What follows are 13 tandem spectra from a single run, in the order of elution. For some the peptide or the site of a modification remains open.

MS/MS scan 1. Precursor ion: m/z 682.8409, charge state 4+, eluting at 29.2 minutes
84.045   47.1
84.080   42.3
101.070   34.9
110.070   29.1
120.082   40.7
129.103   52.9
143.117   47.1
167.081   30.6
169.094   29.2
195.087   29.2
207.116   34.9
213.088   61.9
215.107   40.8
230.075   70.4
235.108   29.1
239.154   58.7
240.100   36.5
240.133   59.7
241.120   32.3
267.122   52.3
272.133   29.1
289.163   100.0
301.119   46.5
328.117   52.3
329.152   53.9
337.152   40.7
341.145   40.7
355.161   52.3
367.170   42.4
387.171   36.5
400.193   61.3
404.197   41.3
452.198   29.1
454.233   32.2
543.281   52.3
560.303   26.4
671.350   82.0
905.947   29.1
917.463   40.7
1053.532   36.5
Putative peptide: VDNAVASFDPDQKPIVDKNDRDNR
P(correct): 0.85
Could also be: another sequence or form - 0.15
PTMs: none; Error: +4.9 ppm; Explained intensity: 46%
Labelled peaks:
  289.163 y2
  671.350 y11++
  400.193 b4
  329.152 b3
  328.117 int(DPD)
  543.281 y4-NH3
  84.045 imm Q-NH3
  301.119 int(DNA)
  84.080 imm K-NH3
  404.197 y3
  215.107 b2
  120.082 imm F
  917.463 y7
  387.171 y3-NH3
  101.070 imm Q
  272.133 y2-NH3
  560.303 y4

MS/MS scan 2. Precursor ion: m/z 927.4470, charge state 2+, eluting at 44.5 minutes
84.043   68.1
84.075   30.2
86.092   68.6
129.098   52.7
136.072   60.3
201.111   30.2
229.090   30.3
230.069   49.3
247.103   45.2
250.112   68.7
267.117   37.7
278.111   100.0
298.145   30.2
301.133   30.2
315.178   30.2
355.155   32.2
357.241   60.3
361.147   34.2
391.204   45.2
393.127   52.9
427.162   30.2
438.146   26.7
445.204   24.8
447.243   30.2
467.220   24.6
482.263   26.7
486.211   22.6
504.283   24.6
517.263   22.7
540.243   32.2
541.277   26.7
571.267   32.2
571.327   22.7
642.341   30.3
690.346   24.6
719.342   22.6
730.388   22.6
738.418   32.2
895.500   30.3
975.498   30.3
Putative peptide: NYIAFKLDEEAAQNNN
P(correct): 0.90
PTMs: none; Error: +10.9 ppm; Explained intensity: 33%
Labelled peaks:
  278.111 b2
  250.112 a2
  84.043 imm E-H2O
  230.069 y2-NH3
  247.103 y2
  391.204 b3
  361.147 y3
  229.090 y2-H2O
  445.204 b4-NH3
  504.283 int(FKLD)

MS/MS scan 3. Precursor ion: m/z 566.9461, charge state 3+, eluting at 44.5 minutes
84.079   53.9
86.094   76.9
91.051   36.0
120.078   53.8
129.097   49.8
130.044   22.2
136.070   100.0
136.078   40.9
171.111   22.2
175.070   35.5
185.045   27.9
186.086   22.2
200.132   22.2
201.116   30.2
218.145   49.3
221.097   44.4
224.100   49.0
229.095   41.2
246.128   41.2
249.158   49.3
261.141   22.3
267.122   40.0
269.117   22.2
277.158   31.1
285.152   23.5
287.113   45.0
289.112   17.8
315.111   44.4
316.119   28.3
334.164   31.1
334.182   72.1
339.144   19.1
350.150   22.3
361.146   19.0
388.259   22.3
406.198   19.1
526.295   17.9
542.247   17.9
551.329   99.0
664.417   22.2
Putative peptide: DSPGC[Carbamidomethyl]INAGYIYGIAK
P(correct): 0.90
PTMs: carbamidomethylation on C5; Error: +4.8 ppm; Explained intensity: 38%
Labelled peaks:
  551.329 y5
  86.094 imm L/I
  334.182 int(GYI)
  84.079 imm K-NH3
  218.145 y2
  315.111 int(PGC[Carbamidomethyl])
  136.078 imm Y
  175.070 a2
  201.116 y2-NH3
  388.259 y4
  664.417 y6
  542.247 int(PGC[Carbamidomethyl]IN)

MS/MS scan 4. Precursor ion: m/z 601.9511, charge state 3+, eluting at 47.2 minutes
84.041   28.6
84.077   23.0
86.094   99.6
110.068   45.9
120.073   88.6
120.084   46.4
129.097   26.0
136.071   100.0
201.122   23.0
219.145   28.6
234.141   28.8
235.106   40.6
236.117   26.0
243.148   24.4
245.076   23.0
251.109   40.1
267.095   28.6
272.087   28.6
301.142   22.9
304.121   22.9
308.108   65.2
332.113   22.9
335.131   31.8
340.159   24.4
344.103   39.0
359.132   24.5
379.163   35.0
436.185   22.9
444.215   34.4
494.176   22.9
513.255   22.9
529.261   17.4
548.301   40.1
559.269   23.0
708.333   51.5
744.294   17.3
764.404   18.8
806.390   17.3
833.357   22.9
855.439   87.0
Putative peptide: DENLGSYAVFC[Carbamidomethyl]NSLSK
P(correct): 0.90
PTMs: carbamidomethylation on C11; Error: +9.4 ppm; Explained intensity: 21%
Labelled peaks:
  86.094 imm L/I
  708.333 y6
  548.301 y5
  379.163 int(GSYA)
  234.141 y2
  245.076 b2
  513.255 y9++

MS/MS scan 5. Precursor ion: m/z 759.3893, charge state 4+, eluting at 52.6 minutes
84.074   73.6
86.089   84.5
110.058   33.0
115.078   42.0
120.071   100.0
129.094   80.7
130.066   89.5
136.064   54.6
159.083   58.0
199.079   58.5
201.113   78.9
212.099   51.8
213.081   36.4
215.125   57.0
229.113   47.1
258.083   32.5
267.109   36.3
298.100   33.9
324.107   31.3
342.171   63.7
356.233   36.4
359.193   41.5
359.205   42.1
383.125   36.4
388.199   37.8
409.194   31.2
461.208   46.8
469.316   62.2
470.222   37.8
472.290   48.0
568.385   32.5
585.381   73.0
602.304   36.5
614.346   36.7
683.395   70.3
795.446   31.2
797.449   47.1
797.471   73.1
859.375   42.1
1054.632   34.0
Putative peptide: DIDKDTIDFVPNYDDTLKEPDILPSR
P(correct): 0.60
Could also be: another sequence or form - 0.40
Labelled peaks:
  585.381 y5
  683.395 y6-NH3
  342.171 y3-NH3
  472.290 y4
  229.113 b2
  797.449 y7
  359.205 y3

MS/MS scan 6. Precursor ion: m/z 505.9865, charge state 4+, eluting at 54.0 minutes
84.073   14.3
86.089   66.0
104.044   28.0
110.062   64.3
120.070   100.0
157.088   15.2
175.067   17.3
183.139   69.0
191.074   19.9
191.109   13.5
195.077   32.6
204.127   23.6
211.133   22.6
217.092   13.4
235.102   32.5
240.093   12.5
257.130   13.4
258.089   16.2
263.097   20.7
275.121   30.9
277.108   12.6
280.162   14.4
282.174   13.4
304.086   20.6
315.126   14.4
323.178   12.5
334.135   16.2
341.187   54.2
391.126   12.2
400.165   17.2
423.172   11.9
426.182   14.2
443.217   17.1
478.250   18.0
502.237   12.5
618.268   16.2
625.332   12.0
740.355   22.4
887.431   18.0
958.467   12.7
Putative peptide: DSMGDFLSPIAFDFHHGK
P(correct): 0.90
PTMs: none; Error: +1.0 ppm; Explained intensity: 21%
Labelled peaks:
  341.187 y3
  204.127 y2
  740.355 y6
  478.250 y4
  887.431 y7
  175.067 a2
  958.467 y8
  323.178 y3-H2O
  391.126 b4
  625.332 y5

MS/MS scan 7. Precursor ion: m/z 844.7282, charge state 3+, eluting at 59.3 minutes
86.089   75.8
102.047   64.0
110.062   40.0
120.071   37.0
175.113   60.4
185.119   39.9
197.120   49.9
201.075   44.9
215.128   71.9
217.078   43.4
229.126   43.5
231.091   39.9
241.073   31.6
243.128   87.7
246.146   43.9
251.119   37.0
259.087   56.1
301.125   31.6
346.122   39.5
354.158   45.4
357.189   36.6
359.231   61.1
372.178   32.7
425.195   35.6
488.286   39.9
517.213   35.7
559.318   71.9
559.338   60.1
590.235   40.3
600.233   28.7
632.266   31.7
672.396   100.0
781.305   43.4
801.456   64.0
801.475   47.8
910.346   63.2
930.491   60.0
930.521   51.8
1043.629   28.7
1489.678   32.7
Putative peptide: MFDSHYEFSSEELEEIAEIAR
P(correct): 0.90
PTMs: none; Error: +18.4 ppm; Explained intensity: 40%
Labelled peaks:
  672.396 y6
  559.318 y5
  801.456 y7
  910.346 b7
  359.231 y3
  175.113 y1
  930.491 y8
  229.126 y2-NH3
  781.305 b6
  488.286 y4
  346.122 int(SEE)
  251.119 a2
  517.213 int(SHYE)
  372.178 int(EEL)
  600.233 b5-H2O

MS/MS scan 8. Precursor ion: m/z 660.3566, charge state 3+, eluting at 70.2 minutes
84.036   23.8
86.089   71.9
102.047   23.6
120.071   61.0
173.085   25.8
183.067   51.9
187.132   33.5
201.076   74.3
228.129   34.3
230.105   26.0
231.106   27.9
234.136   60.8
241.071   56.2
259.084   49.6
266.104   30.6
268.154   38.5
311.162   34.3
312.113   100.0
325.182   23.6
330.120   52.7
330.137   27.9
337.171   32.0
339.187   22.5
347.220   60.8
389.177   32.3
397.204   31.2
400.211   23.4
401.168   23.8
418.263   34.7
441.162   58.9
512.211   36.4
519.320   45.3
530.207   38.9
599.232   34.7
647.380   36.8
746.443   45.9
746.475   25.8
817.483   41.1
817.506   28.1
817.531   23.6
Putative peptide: EAEEAISAFTLAVQTALSK
P(correct): 0.99
PTMs: none; Error: +11.1 ppm; Explained intensity: 40%
Labelled peaks:
  312.113 b3-H2O
  234.136 y2
  347.220 y3
  441.162 b4-H2O
  746.443 y7
  519.320 y5
  817.483 y8
  530.207 b5
  647.380 y6
  512.211 b5-H2O
  418.263 y4
  330.137 b3
  173.085 a2
  401.168 int(AEEA)

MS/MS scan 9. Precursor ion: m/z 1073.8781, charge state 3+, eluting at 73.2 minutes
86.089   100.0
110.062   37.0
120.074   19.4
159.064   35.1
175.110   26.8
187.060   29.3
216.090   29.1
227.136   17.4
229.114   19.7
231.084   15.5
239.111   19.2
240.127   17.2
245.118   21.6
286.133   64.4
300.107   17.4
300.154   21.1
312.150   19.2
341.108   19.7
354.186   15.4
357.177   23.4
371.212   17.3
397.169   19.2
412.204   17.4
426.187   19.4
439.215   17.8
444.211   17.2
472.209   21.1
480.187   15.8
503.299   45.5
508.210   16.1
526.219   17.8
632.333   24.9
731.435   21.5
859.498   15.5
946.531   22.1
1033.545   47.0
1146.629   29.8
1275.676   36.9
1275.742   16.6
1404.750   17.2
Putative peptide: DAIGDLFSQITESAHTEEELSSKVEQLSR
P(correct): 0.90
PTMs: none; Error: +16.9 ppm; Explained intensity: 34%
Labelled peaks:
  1033.545 y9
  503.299 y4
  1275.676 y11
  1146.629 y10
  632.333 y5
  357.177 b4
  946.531 y8
  245.118 y2-NH3
  300.154 b3
  472.209 b5
  444.211 a5
  1404.750 y12
  859.498 y7

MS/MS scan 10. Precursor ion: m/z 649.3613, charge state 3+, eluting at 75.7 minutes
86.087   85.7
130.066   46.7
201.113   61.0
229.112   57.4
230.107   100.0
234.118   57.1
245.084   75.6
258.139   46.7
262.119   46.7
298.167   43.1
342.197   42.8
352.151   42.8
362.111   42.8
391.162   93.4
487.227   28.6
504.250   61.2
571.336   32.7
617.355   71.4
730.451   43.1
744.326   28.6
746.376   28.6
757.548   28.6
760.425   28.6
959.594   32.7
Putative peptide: NFEILEGAITQIIDLEK
P(correct): 0.90
PTMs: none; Error: +10.9 ppm; Explained intensity: 34%
Labelled peaks:
  391.162 b3
  617.355 y5
  504.250 b4
  130.066 y2-NH3++
  262.119 b2
  730.451 y6
  487.227 b4-NH3
  746.376 b6

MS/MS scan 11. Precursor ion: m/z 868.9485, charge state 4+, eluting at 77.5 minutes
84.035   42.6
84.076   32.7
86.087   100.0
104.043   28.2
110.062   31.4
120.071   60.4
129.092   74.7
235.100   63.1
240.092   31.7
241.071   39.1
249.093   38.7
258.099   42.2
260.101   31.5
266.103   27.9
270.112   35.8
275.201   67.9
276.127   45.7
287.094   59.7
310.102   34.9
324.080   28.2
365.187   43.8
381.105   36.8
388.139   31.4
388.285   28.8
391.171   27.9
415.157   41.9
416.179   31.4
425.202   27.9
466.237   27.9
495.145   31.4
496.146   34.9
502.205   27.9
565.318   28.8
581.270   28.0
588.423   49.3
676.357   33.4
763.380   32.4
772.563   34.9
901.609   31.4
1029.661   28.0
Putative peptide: DGNQDFQESAIQSLQHVSEQAMQEAISLIKK
P(correct): 0.60
Could also be: another sequence or form - 0.40
Labelled peaks:
  275.201 y2
  287.094 b3
  588.423 y5
  415.157 b4
  388.285 y3
  1029.661 y9

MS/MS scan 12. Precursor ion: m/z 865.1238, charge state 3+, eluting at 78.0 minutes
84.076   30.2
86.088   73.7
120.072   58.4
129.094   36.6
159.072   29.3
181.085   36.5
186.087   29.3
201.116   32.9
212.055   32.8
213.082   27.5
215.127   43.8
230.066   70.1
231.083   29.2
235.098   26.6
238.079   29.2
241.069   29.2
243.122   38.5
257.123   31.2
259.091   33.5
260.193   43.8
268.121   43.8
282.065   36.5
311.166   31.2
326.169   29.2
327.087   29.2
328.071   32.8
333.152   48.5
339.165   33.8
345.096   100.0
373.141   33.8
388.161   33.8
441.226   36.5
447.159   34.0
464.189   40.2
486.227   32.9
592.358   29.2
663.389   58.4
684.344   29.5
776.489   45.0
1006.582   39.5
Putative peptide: DNDFVLSPTLEENITEIAANFIK
P(correct): 0.90
PTMs: none; Error: +20.7 ppm; Explained intensity: 29%
Labelled peaks:
  345.096 b3
  663.389 y6
  776.489 y7
  260.193 y2
  1006.582 y9
  373.141 int(EEN)
  486.227 int(LEEN)
  328.071 b3-NH3
  327.087 b3-H2O
  592.358 y5

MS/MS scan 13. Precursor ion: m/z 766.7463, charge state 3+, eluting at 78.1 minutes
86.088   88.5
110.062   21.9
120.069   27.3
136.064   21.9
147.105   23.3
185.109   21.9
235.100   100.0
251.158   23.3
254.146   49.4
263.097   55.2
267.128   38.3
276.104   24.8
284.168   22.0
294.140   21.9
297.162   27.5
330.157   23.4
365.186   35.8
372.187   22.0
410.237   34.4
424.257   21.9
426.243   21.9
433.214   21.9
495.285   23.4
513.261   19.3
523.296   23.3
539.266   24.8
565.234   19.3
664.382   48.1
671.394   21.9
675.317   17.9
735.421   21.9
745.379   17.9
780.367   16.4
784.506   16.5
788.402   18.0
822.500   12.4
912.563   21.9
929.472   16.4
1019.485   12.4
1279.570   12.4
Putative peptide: DFLGM[Oxidation]SLASVTAIGAIASLVAM[Oxidation]K
P(correct): 0.90
PTMs: oxidation on M5 and oxidation on M22; Error: +6.9 ppm; Explained intensity: 33%
Labelled peaks:
  235.100 a2
  263.097 b2
  664.382 y6
  365.186 y3
  294.140 y2
  433.214 b4
  735.421 y7
  912.563 y10-CH4SO
  784.506 y8-CH4SO
  780.367 b7
  1019.485 b10-H2O

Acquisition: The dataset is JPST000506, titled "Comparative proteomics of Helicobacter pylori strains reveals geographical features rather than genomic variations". Sample conditions: organism: Helicobacter pylori. The protein sample was treated with trypsin for digestion.